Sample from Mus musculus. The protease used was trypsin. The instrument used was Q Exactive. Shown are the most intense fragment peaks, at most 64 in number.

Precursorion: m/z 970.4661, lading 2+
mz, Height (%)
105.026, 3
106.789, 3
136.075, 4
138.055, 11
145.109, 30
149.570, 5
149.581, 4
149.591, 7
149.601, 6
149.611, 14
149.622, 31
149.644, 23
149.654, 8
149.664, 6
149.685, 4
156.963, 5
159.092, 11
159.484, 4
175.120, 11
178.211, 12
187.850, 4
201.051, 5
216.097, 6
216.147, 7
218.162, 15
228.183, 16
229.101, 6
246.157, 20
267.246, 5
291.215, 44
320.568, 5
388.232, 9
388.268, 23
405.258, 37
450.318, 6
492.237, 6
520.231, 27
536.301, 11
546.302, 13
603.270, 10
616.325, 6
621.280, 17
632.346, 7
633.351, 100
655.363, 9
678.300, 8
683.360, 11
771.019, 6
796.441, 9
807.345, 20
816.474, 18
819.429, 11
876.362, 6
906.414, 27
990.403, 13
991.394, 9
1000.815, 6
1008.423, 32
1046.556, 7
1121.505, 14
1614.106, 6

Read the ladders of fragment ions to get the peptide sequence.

The precursor at m/z 970.4661, charge 2+, has a neutral mass of 1938.918 Da.

Series: y; read from: C-terminus; start: water plus a proton (19.018):
y1 291.215: +272.197 = K(+144.10)
y2 405.258: +114.043 = N
y3 536.301: +131.043 = M
y4 633.351: +97.050 = P
y5 819.429: +186.078 = W
y7 1046.556: +227.127 = possibly A + R, or L/I + N, or Q + V (order not shown)
Subtract the last y ion from the whole peptide (MH+): 893.37 = a gap that this step does not resolve

b ladder as read from the N-terminus, with a proton (1.007) as the base:
b1 246.157: +245.150 = T with the terminal +144.10
b3 520.231: +274.074 = possibly C(+57.02) + N (order not shown)
b4 621.280: +101.049 = T
b5 678.300: +57.020 = G
b6 807.345: +129.045 = E
b8 1008.423: +201.078 = possibly N + S (order not shown)
b9 1121.505: +113.082 = L/I

Joining the ladders at b 807.345 and y 1046.556: 87.03 = S
Joining the ladders at b 1008.423 and y 1046.556: 114.05 = N

Result: (+144.10)-T[274.074]TGESNLWPMNK(+144.10), incomplete where a mass is shown. Any L could be I.

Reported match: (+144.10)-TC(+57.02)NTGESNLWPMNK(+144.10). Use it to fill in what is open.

C(+57.02)N accounts for the 274.074 gap (calc. 274.074).
Calculated mass 1938.917 Da; observed 1938.918 Da.

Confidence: high
Ion assignments: 291.215 is y1; 405.258 is y2; 536.301 is y3; 633.351 is y4; 819.429 is y5; 1046.556 is y7; 246.157 is b1; 520.231 is b3; 621.280 is b4; 678.300 is b5; 807.345 is b6; 1008.423 is b8; 1121.505 is b9; 388.232 is y2-NH3; 616.325 is y4-NH3; 603.270 is b4-H2O; 876.362 is b7-H2O; 990.403 is b8-H2O; 991.394 is b8-NH3; 218.162 is a1; 492.237 is a3; 216.097 is internal NT; 229.101 is internal PM; 159.092 is imm. W; 145.109 is tag ion